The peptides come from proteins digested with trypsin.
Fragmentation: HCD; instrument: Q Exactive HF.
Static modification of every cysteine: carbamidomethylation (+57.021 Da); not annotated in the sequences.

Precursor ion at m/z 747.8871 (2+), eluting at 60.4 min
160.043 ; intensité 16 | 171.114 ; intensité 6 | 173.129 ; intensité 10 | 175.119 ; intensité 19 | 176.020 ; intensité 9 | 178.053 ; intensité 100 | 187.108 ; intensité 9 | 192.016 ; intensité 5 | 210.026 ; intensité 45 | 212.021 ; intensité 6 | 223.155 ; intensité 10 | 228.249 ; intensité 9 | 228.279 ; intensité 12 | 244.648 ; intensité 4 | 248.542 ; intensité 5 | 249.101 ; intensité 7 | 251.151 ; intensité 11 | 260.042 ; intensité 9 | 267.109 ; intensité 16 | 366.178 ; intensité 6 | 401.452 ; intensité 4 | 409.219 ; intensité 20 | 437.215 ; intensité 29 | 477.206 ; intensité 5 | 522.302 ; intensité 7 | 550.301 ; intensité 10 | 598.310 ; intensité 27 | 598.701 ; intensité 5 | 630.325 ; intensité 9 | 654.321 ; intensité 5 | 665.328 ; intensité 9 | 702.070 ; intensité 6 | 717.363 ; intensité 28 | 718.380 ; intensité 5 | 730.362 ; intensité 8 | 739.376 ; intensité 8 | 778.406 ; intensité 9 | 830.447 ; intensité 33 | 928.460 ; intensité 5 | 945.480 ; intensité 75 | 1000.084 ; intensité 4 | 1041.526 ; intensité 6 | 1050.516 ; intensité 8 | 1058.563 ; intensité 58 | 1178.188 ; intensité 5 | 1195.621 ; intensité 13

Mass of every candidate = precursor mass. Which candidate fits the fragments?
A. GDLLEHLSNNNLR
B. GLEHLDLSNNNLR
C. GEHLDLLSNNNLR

B, that is, GLEHLDLSNNNLR. Per candidate, the matched b and y ions number 6 for A, 13 for B and 8 for C.

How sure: 99%
Labelled peaks: y1+ +R at 175.119 | y5+ at 630.325 | y6+ +S at 717.363 | y7+ +L at 830.447 | y8+ +D at 945.480 | y9+ +L at 1058.563 | y10+ +H at 1195.621 | y10++ at 598.310 | b2+ +GL at 171.114 | b4+ +EH at 437.215 | b5+ +L at 550.301 | b6+ +D at 665.328 | b7+ +L at 778.406 | y8-NH3+ at 928.460 | y9-NH3+ at 1041.526 | y11-NH3++ at 654.321 | a4+ at 409.219 | a5+ at 522.302 | precursor-NH3++ at 739.376 | internal HL-CO at 223.155 | internal EH-H2O at 249.101 | internal HL at 251.151 | internal EH at 267.109 | internal HLD at 366.178